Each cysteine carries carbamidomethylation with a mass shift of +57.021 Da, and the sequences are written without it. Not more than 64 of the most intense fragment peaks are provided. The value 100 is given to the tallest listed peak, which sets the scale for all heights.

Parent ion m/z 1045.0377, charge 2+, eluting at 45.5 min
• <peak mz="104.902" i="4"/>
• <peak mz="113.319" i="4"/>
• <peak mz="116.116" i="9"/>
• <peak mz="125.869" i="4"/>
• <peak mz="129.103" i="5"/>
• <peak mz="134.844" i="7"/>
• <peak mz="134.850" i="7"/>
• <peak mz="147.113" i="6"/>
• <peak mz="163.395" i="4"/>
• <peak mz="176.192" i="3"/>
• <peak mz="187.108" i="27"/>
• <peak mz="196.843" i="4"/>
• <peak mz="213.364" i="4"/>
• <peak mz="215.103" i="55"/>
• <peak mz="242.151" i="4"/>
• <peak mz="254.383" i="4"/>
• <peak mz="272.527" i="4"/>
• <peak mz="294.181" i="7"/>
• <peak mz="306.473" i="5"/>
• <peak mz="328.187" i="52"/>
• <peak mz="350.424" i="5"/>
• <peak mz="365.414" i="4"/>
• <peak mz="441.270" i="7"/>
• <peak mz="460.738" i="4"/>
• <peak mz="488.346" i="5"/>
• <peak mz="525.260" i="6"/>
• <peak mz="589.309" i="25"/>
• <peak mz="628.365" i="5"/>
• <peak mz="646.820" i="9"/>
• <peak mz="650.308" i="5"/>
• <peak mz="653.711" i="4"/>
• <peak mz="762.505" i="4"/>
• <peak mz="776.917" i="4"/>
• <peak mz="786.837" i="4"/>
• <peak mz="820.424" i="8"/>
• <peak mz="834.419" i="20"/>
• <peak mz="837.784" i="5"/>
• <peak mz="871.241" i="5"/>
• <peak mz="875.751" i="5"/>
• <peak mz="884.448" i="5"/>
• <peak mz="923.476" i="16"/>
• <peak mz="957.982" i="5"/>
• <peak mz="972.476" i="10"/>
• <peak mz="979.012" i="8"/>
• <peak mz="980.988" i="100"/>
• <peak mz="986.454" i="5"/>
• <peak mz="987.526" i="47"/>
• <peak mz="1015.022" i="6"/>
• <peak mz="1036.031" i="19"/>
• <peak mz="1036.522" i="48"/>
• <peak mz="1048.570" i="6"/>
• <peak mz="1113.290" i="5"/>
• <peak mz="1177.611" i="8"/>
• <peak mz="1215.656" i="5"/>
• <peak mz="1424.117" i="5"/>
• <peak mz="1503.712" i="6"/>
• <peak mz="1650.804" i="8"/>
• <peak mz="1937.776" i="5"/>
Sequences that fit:
* DVLLQVEDERRNAEQFK: confident
Calculated mass: 2088.0600 Da
Mass error: +0.4 ppm
Explained intensity: 55%
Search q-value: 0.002
Source protein: Myosin-9 (Myh9, Q8VDD5)
Residues: 1846-1862
Taxon: Mus musculus
Precursor neutral mass: 2088.061 Da
Order not fixed by the main ion series: Q5-E7, R10-E14
Annotated peaks: 147.113 (y1); 294.181 (y2); 1048.570 (y8); 1177.611 (y9); 589.309 (y9^2); 646.820 (y10^2); 987.526 (y16^2); 215.103 (b2); 328.187 (b3); 441.270 (b4); 834.419 (b14^2); 129.103 (y1-H2O); 1503.712 (y12-NH3); 979.012 (y16-NH3^2); 1650.804 (b14-NH3); 187.108 (a2); 1036.031 (parent-H2O^2); 1036.522 (parent-NH3^2); 242.151 (LQ internal)

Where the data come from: The sample was taken from Mus musculus. Sample details: treatment: germ-free. The proteins had been digested by trypsin. Fragmentation was carried out by HCD.